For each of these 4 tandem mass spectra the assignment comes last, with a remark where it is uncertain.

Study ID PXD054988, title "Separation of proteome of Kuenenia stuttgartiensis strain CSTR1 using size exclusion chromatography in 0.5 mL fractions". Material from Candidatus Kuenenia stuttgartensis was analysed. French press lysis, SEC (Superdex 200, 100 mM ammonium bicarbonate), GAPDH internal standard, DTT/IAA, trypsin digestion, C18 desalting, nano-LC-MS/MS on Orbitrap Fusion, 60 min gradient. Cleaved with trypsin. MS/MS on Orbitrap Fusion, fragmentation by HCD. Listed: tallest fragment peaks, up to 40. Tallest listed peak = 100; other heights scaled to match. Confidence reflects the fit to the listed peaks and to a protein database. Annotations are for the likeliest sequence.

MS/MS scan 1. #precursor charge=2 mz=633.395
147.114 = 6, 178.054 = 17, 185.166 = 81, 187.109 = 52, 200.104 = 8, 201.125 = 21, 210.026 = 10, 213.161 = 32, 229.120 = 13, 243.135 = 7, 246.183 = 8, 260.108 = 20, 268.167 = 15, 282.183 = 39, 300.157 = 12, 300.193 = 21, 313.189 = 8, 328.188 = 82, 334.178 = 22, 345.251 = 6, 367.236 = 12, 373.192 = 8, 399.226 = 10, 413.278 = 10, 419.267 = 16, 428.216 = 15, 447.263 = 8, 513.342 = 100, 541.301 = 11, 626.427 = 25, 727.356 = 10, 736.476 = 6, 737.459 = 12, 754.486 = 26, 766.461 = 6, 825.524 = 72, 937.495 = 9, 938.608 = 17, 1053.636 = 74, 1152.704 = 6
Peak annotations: 147.114 = y1 +K; 246.183 = y2 +V; 345.251 = y3 +V; 513.342 = y5 +PA; 626.427 = y6 +I; 754.486 = y7 +Q; 825.524 = y8 +A; 938.608 = y9 +I; 1053.636 = y10 +D; 1152.704 = y11 +V; 213.161 = b2 +IV; 328.188 = b3 +D; 737.459 = y7-NH3; 185.166 = a2; 300.193 = a3; 200.104 = internal AQ; 201.125 = internal DI-CO; 229.120 = internal DI; 268.167 = internal PAV; 282.183 = internal IPA; 300.157 = internal DIA; 313.189 = internal IAQ; 367.236 = internal PAVV; 399.226 = internal VDIA; 428.216 = internal DIAQ
Peptide matches: {"IVDIAQIPAVVK": "99%"}

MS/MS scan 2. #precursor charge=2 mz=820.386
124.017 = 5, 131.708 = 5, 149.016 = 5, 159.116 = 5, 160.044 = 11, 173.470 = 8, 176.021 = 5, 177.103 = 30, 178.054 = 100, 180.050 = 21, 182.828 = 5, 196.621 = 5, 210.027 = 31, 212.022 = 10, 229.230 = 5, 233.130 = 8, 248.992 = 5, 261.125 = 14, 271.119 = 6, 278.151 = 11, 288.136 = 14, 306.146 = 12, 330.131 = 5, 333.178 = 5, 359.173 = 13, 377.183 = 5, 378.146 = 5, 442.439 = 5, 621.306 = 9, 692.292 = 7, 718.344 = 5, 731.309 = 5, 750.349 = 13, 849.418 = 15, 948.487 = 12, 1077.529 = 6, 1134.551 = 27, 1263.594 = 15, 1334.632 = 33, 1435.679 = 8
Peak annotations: 333.178 = y3 +GEK; 621.306 = y5 +C(+57.02)K; 750.349 = y6 +E; 849.418 = y7 +V; 948.487 = y8 +V; 1077.529 = y9 +E; 1134.551 = y10 +G; 1263.594 = y11 +E; 1334.632 = y12 +A; 1435.679 = y13 +T; 718.344 = y13²⁺; 306.146 = b2 +(+57.02)-FT; 377.183 = b3 +A; 692.292 = b6 +EGE; 288.136 = b2-H2O; 359.173 = b3-H2O; 177.103 = a1; 278.151 = a2
Peptide matches: {"(+57.02)-FTAEGEVVEC(+57.02)KGEK": "80%", "other": "20%"}

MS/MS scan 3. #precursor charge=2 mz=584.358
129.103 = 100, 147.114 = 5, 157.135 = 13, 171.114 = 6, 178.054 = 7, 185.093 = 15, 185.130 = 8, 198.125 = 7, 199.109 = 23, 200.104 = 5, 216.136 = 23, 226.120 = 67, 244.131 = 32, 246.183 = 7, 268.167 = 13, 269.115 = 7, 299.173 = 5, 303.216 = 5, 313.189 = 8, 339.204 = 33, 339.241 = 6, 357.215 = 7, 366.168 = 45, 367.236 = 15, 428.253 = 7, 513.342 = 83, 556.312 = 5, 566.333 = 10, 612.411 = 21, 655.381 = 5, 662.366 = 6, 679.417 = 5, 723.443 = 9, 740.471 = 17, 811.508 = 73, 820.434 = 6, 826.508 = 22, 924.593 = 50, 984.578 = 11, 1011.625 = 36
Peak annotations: 147.114 = y1 +K; 246.183 = y2 +V; 513.342 = y5 +PAV; 612.411 = y6 +V; 740.471 = y7 +Q; 811.508 = y8 +A; 924.593 = y9 +I; 1011.625 = y10 +S; 244.131 = b2 +(+57.02)-VS; 357.215 = b3 +I; 428.253 = b4 +A; 556.312 = b5 +Q; 655.381 = b6 +V; 723.443 = y7-NH3; 226.120 = b2-H2O; 339.204 = b3-H2O; 129.103 = a1; 216.136 = a2; 157.135 = internal IA-CO; 171.114 = internal AV; 185.130 = internal IA; 200.104 = internal AQ; 268.167 = internal VPA; 299.173 = internal AQV; 313.189 = internal IAQ; 367.236 = internal VPAV
Peptide matches: {"(+57.02)-VSIAQVPAVVK": "85%", "other": "15%"}

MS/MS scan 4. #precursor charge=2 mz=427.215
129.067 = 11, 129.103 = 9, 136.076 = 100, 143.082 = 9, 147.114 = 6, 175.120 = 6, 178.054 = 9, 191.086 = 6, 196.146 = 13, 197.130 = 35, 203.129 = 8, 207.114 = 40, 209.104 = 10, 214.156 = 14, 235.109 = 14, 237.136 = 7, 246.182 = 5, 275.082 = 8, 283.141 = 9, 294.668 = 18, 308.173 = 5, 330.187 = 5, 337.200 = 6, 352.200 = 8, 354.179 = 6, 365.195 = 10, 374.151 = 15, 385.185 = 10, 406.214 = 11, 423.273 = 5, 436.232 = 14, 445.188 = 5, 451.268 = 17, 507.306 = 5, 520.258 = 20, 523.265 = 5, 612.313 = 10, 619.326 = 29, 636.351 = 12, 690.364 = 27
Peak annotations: 147.114 = y1 +K; 246.182 = y2 +V; 406.214 = y3 +C(+57.02); 520.258 = y4 +N; 619.326 = y5 +V; 690.364 = y6 +A; 235.109 = b2 +YA; 129.103 = y1-H2O; 207.114 = a2; 275.082 = internal NC(+57.02); 374.151 = internal VNC(+57.02); 445.188 = internal AVNC(+57.02); 136.076 = immonium Y
Peptide matches: {"YAVNC(+57.02)VK": "99%"}